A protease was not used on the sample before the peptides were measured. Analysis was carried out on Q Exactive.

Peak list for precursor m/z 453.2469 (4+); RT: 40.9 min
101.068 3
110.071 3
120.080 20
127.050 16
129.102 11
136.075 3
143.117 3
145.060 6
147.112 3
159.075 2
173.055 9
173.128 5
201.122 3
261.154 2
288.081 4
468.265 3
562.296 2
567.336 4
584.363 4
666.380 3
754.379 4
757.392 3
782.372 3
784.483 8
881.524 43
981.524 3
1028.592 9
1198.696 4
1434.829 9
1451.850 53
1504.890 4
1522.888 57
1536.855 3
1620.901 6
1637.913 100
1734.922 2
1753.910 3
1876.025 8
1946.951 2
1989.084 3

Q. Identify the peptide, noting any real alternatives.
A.
1) GDDAPRAVFPSIVGRPR (0.99)

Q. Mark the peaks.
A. 120.08 -> imm(F), 145.06 -> a2, 173.06 -> b2, 173.13 -> SI-28 internal, 201.12 -> SI internal, 288.08 -> b3, 468.27 -> y4-17, 567.34 -> y5-17, 584.36 -> y5, 754.38 -> a8, 782.37 -> b8, 881.52 -> y8, 1028.59 -> y9, 1198.70 -> y11, 1434.83 -> y13-17, 1451.85 -> y13, 1504.89 -> y14-18, 1522.89 -> y14, 1620.90 -> y15-17, 1637.91 -> y15, 1734.92 -> y16-18